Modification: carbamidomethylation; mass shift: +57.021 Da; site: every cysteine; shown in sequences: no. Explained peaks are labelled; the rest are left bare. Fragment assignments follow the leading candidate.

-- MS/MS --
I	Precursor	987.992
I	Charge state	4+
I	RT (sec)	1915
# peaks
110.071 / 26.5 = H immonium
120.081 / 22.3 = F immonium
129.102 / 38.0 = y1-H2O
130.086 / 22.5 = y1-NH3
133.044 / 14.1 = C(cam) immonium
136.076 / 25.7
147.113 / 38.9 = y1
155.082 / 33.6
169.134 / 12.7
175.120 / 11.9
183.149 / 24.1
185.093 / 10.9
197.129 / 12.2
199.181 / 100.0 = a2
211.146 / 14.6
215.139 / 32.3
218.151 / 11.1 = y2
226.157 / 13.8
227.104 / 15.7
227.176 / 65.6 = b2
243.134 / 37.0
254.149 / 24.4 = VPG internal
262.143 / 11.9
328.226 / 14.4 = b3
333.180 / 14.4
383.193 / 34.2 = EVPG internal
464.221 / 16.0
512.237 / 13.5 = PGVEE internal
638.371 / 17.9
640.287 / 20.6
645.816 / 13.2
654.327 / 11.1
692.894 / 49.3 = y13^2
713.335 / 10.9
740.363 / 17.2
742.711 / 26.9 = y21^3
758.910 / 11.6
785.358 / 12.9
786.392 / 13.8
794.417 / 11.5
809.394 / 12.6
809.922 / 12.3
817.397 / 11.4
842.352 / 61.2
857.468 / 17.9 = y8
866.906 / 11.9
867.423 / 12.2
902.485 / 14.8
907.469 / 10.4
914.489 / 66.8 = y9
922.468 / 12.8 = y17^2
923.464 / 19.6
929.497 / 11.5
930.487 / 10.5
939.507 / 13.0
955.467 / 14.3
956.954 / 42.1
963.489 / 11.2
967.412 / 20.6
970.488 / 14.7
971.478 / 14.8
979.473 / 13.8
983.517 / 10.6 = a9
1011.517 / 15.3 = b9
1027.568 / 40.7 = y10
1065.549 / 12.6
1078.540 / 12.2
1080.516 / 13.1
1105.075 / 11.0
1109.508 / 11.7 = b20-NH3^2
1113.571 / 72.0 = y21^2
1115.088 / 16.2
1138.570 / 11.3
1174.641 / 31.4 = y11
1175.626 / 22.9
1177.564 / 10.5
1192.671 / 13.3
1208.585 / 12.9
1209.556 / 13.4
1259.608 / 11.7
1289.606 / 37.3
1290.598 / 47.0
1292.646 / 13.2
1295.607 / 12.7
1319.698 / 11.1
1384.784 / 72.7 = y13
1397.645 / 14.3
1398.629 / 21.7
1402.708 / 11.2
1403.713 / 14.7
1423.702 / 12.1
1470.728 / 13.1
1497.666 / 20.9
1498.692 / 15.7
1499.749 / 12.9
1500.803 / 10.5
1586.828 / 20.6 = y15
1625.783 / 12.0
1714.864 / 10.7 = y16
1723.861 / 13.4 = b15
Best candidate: LLTTSTEQHPNLCEVPGVEEQSDPLFIGGPRPTMAK
ID confidence: very likely
Competing matches: nothing close
Modifications: only the fixed ones
Formula: C171H274N46O57S2
Monoisotopic mass: 3947.9397 Da
Backbone bonds with an ion: 14 of 35
Protein match: Glutathione S-transferase C-terminal domain-containing protein (GSTCD, Q8NEC7)
Residues: 345-380
Taxon: Homo sapiens

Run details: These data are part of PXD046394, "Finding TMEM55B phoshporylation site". The sample analysed here came from Homo sapiens. The study asks how the lysosomal protein TMEM55B responds to oxidative stress, including its interactors, phosphorylation and ubiquitination. GFP-tagged wild-type TMEM55B was pulled down from U2OS cells treated with or without sodium arsenite, and the bound proteins were identified by mass spectrometry. The sample: strain: U2OS; material: cells; genotype: TMEM55B wild type-GFP expression (adenovirus); treatment: sodium arsenite; dose: 300 µM; time: 2 h; extract: GFP pull-down, gel band, chymotrypsin digest. The mass spectrometer used was Orbitrap Fusion Lumos, with HCD as the fragmentation method.